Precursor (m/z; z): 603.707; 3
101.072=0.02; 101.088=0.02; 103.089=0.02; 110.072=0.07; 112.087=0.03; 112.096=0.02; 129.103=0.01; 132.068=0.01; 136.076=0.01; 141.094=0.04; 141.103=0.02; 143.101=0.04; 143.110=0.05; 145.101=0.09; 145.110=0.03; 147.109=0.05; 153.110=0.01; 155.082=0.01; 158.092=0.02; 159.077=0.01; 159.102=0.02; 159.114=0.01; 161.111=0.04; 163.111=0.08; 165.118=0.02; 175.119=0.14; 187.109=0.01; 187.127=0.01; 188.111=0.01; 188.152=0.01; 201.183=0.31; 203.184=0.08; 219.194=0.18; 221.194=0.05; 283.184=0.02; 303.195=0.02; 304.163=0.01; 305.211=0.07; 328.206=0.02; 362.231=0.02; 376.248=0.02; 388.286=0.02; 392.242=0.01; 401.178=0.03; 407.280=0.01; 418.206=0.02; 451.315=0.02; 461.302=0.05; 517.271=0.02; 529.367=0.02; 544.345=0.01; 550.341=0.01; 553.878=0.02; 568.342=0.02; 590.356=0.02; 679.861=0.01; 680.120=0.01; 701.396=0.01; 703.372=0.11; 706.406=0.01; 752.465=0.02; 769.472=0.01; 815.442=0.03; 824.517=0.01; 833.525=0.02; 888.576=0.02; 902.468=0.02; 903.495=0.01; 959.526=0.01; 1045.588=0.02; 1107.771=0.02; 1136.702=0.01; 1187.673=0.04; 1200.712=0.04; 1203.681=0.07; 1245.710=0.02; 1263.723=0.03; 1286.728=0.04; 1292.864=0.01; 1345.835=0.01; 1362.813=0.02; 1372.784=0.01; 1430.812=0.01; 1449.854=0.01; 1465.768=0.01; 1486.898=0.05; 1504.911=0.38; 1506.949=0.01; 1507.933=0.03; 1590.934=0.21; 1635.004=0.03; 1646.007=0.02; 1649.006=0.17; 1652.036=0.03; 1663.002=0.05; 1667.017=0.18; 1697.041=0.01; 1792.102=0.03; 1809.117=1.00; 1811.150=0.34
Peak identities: 1809.117 [parent+], 175.119 [y1+], 703.372 [y6+], 305.211 [whole tag], 1635.004 [b9+], 401.178 [y3-NH3+], 1263.723 [y8+], 112.087 [imm R-NH3], 418.206 [y3+], 517.271 [y4+], 553.878 [b4++], 1245.710 [y8-H2O+], 158.092 [y1-NH3+], 568.342 [y7++], 529.367 [b2-NH3+], 101.072 [imm Q], 304.163 [y2+], 1292.864 [b6+]
Shortlist:
1. LK(+304.21)QK(+304.21)VSVNER (prob. 90%)
Monoisotopic mass: 1808.1093 Da
Intensity explained: 31%
Bonds covered: 7 of 9
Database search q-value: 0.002
Protein: Haptoglobin (HP, P00738)
Protein's organism: Homo sapiens
Order not fixed by the main ion series: L1-K2, V5-S6

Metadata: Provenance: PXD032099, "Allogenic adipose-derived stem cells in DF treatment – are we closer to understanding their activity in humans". This one is from Homo sapiens. Sample conditions: material: wound scraping; clinical group: neuropathic diabetic foot ulcer. The protease used was trypsin. The measurements were made on Q Exactive. Peaks come from MaxQuant's processed lists, in which most multiply charged fragments are given as 1+.